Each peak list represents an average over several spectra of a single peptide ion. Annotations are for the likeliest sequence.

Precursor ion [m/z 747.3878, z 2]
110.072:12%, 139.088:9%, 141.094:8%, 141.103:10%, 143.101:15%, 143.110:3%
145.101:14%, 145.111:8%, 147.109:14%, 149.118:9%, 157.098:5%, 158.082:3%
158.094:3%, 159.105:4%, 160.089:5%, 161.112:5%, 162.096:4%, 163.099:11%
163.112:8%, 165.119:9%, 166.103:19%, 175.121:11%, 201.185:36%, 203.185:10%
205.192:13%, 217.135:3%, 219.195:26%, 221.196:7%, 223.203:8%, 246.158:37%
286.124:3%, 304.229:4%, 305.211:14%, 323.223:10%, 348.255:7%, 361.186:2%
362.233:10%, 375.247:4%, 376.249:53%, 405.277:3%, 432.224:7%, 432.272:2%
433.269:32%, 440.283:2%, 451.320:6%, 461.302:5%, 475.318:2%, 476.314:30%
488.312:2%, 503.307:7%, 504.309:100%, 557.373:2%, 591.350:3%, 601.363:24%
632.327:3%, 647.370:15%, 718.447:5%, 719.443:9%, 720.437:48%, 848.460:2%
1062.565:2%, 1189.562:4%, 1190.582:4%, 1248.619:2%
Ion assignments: y1 +R 175.121 | y2 +A 246.158 | y3 +N(+0.98) 361.186 | y4 +A 432.224 | b1 +(+304.21)-A 376.249 | b2 +Q 504.309 | b5 +C(+57.02)LA 848.460 | b7 +VD 1062.565 | b9 +AN(+0.98) 1248.619 | y1-NH3 158.094 | a1 348.255 | a2 476.314 | tag ion 305.211
Suggested sequence: (+304.21)-AQC(+57.02)LAVDAN(+0.98)AR, probability 99%
Molecular formula: C54[13C]7H104N19[15N]O21S
Theoretical neutral mass: 1492.7611 Da
Bonds covered: 7 of 10
Protein's organism: Escherichia coli

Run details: Source organism: Escherichia coli. Fragmented by HCD.